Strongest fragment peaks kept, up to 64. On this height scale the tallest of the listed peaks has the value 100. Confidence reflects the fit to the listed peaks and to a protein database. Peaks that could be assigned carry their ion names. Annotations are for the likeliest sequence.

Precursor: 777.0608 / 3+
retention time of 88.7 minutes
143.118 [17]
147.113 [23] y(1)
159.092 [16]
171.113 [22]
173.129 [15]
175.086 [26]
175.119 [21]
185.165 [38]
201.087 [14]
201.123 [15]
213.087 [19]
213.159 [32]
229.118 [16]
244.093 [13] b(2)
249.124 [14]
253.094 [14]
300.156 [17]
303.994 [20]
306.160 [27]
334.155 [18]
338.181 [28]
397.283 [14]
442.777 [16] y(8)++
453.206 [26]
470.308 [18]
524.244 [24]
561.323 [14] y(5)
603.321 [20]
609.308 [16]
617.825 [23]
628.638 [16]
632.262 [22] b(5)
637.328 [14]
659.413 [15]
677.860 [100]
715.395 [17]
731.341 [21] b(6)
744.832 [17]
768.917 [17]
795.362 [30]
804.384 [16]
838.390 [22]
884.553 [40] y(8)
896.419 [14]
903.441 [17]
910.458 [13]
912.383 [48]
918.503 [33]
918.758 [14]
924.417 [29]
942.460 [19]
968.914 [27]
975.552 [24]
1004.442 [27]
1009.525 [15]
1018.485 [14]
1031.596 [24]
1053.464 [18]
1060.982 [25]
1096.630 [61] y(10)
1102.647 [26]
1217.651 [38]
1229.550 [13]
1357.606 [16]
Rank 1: DQM[Oxidation]LQVQSSAEPDPLLATLEK - 0.90
Molecular formula: C99H165N25O37S
Calculated mass: 2328.1519 Da
Share of listed intensity explained: 14%
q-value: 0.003
Protein's organism: Bos taurus
Measured neutral mass: 2328.161 Da
Order not fixed by the main ion series: D1-Q2, M3-Q5, Q7-E11, P12-D13, P14-L16, A17-E20

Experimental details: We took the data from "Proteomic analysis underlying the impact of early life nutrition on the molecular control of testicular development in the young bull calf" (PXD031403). Source organism: Bos taurus. Recorded for this sample: material: testes parenchyma. Proteolytic enzyme: trypsin. Instrument = Q Exactive; fragmentation = HCD.